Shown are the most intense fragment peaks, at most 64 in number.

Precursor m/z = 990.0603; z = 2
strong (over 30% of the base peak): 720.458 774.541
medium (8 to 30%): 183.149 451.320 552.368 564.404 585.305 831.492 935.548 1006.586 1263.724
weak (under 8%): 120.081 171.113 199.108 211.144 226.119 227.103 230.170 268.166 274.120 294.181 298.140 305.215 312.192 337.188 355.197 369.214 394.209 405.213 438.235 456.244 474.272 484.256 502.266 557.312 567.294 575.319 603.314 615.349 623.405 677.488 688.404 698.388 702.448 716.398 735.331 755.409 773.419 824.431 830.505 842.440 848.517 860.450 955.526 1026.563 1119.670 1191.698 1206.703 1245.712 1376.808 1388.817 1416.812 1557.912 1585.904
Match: TPIGSFLGSLASQPATK(+304.21), almost certain
Mods: a TMTpro tag on K17 | Calculated monoisotopic mass: 1978.1060 Da | Precursor error: +0.0 ppm | Intensity explained: 79% | Neutral mass: 1978.106 Da
What each peak is: 451.320 is y1; 552.368 is y2; 623.405 is y3; 720.458 is y4; 848.517 is y5; 935.548 is y6; 1006.586 is y7; 1119.670 is y8; 1206.703 is y9; 1263.724 is y10; 1376.808 is y11; 199.108 is b2; 312.192 is b3; 369.214 is b4; 456.244 is b5; 603.314 is b6; 716.398 is b7; 773.419 is b8; 860.450 is b9; 702.448 is y4-H2O; 830.505 is y5-H2O; 831.492 is y5-NH3; 1245.712 is y10-H2O; 294.181 is b3-H2O; 438.235 is b5-H2O; 585.305 is b6-H2O; 698.388 is b7-H2O; 755.409 is b8-H2O; 842.440 is b9-H2O; 955.526 is b10-H2O; 1026.563 is b11-H2O; 171.113 is a2; 575.319 is a6; 688.404 is a7; 183.149 is internal-PI-CO; 211.144 is internal-PI; 226.119 is internal-QP; 268.166 is internal-PIG; 355.197 is internal-PIGS; 405.213 is internal-IGSF; 502.266 is internal-PIGSF; 615.349 is internal-PIGSFL; 120.081 is imm F; 305.215 is whole tag

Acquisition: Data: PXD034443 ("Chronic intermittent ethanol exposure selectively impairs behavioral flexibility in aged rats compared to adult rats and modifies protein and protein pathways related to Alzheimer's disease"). Origin (species): Rattus norvegicus. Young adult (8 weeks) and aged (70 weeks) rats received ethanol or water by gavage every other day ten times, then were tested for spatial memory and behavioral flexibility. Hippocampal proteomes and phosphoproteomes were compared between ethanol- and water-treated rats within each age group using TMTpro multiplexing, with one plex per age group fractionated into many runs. Cleaved with trypsin. Spectra from Q Exactive HF.